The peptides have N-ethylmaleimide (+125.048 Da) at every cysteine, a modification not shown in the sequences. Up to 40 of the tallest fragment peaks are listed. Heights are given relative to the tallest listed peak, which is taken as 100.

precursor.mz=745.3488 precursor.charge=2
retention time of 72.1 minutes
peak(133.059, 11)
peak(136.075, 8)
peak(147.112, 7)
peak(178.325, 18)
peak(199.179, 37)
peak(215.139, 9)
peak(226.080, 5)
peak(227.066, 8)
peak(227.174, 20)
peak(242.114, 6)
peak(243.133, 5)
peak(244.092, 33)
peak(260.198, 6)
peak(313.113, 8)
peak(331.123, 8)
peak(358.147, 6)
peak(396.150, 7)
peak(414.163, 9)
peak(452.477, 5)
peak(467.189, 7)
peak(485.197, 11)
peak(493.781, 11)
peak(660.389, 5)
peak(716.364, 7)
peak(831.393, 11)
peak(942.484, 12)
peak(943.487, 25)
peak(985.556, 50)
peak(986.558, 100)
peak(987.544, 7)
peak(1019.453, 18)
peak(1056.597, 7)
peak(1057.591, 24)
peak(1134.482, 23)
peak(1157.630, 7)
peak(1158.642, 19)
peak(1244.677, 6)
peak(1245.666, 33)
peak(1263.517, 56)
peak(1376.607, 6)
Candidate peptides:
1. ILEDGMDCDIIK, 99%
Modifications: only the fixed ones | Formula: C63H104N14O23S2 | Theoretical neutral mass: 1488.6840 Da | Mass error: -0.7 ppm | Share of listed intensity explained: 29% | Backbone bonds with an ion: 8 of 11 | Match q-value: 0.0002 | Neutral mass: 1488.683 Da | Residues whose order the peaks leave open: G5-M6, C8-I10
Fragment matches:
peak(133.059, 11) "none"
peak(136.075, 8) "none"
peak(147.112, 7) "y1"
peak(178.325, 18) "none"
peak(199.179, 37) "a2"
peak(215.139, 9) "none"
peak(226.080, 5) "none"
peak(227.066, 8) "none"
peak(227.174, 20) "b2"
peak(242.114, 6) "none"
peak(243.133, 5) "none"
peak(244.092, 33) "none"
peak(260.198, 6) "y2"
peak(313.113, 8) "none"
peak(331.123, 8) "none"
peak(358.147, 6) "none"
peak(396.150, 7) "none"
peak(414.163, 9) "none"
peak(452.477, 5) "none"
peak(467.189, 7) "none"
peak(485.197, 11) "none"
peak(493.781, 11) "none"
peak(660.389, 5) "none"
peak(716.364, 7) "y5"
peak(831.393, 11) "y6"
peak(942.484, 12) "none"
peak(943.487, 25) "none"
peak(985.556, 50) "none"
peak(986.558, 100) "none"
peak(987.544, 7) "none"
peak(1019.453, 18) "y8"
peak(1056.597, 7) "none"
peak(1057.591, 24) "none"
peak(1134.482, 23) "y9"
peak(1157.630, 7) "none"
peak(1158.642, 19) "none"
peak(1244.677, 6) "none"
peak(1245.666, 33) "none"
peak(1263.517, 56) "y10"
peak(1376.607, 6) "y11"

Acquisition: Species listed for the study: Yarrowia lipolytica and Rhodotorula toruloides. Sample details: strain: IFO0880; material: cells; method: label-free data-dependent acquisition, Orbitrap Fusion Lumos. For digestion, trypsin was used. The experiment used HCD for fragmentation.